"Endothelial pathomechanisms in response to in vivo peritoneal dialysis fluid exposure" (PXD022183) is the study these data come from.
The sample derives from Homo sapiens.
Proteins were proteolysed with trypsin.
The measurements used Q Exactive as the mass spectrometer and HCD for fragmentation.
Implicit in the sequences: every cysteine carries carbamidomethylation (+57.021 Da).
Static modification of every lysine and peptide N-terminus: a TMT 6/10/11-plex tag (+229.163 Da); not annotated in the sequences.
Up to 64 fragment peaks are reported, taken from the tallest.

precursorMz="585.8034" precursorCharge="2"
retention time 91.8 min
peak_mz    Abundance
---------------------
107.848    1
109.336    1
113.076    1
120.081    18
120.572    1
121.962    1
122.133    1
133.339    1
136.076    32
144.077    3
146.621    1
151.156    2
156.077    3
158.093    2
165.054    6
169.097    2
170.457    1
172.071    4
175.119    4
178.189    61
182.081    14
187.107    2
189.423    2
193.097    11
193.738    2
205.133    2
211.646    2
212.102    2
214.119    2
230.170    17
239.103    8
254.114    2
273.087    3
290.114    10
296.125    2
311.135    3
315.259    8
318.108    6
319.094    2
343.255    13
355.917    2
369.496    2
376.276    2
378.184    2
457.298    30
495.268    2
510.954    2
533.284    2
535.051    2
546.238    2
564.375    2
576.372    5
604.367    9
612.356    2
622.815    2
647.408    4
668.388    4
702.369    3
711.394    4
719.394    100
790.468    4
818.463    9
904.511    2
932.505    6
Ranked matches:
* INFDVNGY (almost certain)
Modified residues: only the fixed ones | Molecular formula: C51[13C]4H80N11[15N]O16 | Mass error: +0.2 ppm | Intensity explained: 62% | Cleavages seen: 7 of 7 | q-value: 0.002 | Protein match: Myosin-9 (MYH9, P35579) | Position in protein: 241-248 | Termini: one end was not made by the enzyme | Stretches of unproven order: none
Marked peaks:
719.394: b4
136.076: immonium Y
457.298: b2
120.081: immonium F
230.170: cleaved tag
182.081: y1
343.255: b1
818.463: b5
604.367: b3
239.103: y2
315.259: a1
932.505: b6
576.372: a3
172.071: internal-NG
790.468: a5
702.369: b4-NH3
144.077: internal-NG-CO
904.511: a6
214.119: internal-VN